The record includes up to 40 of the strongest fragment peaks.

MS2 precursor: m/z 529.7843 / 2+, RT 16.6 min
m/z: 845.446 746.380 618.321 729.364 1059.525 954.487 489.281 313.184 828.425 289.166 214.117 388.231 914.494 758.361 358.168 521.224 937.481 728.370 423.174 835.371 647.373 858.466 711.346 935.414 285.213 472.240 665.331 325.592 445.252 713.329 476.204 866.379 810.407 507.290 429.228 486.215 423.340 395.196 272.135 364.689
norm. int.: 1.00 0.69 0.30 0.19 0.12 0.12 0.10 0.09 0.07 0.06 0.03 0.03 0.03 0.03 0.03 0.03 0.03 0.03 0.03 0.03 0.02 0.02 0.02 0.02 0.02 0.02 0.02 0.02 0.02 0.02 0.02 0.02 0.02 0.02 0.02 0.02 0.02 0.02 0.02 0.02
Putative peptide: NVVQETVNR
Assignment confidence: very high
Monoisotopic mass: 1057.5516 Da
Error: +2.3 ppm
Backbone bonds with an ion: 6 of 8
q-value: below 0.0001
Protein: Iron-sulfur cluster carrier protein (SAMN05444388_101619, A0A1M5GYD4)
Protein's organism: Flavobacterium johnsoniae
Order not shown by the fragments: N1-V2, N8-R9
Annotated peaks: 289.166: y2; 388.231: y3; 489.281: y4; 618.321: y5; 746.380: y6; 845.446: y7; 214.117: b2; 313.184: b3; 272.135: y2-NH3; 728.370: y6-H2O; 729.364: y6-NH3; 364.689: y6-H2O²⁺; 828.425: y7-NH3

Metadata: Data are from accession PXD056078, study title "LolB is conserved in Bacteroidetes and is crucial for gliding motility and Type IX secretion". The analysed material came from Flavobacterium johnsoniae. Proteins were cut into peptides with trypsin. The mass spectrometer used for acquisition was timsTOF Pro.